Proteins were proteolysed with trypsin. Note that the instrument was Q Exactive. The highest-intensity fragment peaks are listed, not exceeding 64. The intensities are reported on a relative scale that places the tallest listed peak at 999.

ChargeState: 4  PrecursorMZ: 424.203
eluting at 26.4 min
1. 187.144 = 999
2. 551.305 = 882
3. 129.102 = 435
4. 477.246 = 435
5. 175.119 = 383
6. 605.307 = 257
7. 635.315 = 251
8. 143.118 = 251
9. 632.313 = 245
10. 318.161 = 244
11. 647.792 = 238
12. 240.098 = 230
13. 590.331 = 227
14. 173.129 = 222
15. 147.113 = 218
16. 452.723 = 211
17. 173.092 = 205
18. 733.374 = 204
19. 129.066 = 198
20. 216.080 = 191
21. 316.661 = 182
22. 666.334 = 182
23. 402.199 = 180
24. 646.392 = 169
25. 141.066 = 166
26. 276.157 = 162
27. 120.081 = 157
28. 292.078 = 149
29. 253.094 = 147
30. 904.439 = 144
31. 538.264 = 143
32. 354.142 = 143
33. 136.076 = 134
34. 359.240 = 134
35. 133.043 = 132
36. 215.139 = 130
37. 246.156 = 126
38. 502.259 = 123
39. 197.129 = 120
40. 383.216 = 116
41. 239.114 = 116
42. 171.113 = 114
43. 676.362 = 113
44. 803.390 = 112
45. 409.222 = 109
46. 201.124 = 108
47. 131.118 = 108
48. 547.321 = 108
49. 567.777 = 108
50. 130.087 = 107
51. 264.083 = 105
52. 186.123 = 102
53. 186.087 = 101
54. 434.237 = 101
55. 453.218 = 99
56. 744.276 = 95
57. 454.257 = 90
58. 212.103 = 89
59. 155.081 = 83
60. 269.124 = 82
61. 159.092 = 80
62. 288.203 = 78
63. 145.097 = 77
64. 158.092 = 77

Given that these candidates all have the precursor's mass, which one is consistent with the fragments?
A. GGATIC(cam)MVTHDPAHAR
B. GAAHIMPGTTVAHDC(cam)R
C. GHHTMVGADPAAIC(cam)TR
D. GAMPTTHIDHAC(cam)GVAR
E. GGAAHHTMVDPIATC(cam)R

GGATIC(cam)MVTHDPAHAR, choice A. The b and y ions that match come to 15 for A, 3 for B, 1 for C, 3 for D and 2 for E.

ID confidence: 99%
Assignments:
  551.305 y5
  175.119 y1
  647.792 y11++
  452.723 y8++
  666.334 y6
  402.199 y7++
  276.157 y5++
  904.439 y8
  354.142 int THD
  133.043 imm(C(cam))
  246.156 y2
  502.259 y9++
  383.216 y3
  803.390 y7
  567.777 y10++
  186.087 b3
  454.257 y4
  269.124 b4-H2O
  158.092 a3